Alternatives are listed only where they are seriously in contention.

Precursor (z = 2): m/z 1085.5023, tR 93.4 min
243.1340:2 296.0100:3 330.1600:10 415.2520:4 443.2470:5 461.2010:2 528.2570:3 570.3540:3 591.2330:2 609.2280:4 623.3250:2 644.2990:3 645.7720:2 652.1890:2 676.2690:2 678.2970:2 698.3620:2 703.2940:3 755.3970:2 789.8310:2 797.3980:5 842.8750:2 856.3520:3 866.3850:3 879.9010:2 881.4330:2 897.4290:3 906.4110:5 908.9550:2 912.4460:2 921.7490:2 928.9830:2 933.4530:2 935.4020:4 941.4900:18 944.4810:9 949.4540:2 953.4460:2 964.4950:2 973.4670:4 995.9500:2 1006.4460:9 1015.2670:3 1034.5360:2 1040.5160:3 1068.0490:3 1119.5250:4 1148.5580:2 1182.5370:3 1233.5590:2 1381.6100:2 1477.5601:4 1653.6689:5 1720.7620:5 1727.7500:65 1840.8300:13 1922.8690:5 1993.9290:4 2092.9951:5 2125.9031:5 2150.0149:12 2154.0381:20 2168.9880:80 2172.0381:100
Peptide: SEIIP[Oxidation]M[Oxidation]FSNLASDEQDSVR (0.40)
Neutral mass: 2168.990 Da
Explained peaks:
m/z 1727.7500: y(15)
m/z 1840.8300: y(16)
m/z 330.1600: b(3)
m/z 1006.4460: y(9)
m/z 443.2470: b(4)
m/z 415.2520: a(4)
m/z 1119.5250: y(10)
m/z 609.2280: internal P[Oxidation]M[Oxidation]FSN
m/z 935.4020: y(8)
m/z 1233.5590: y(11)

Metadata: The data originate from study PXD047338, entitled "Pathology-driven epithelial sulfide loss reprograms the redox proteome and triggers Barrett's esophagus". The sample was taken from Homo sapiens. Experimental condition: material: esophageal biopsy. Digestion protease: trypsin. Instrument = timsTOF Pro 2.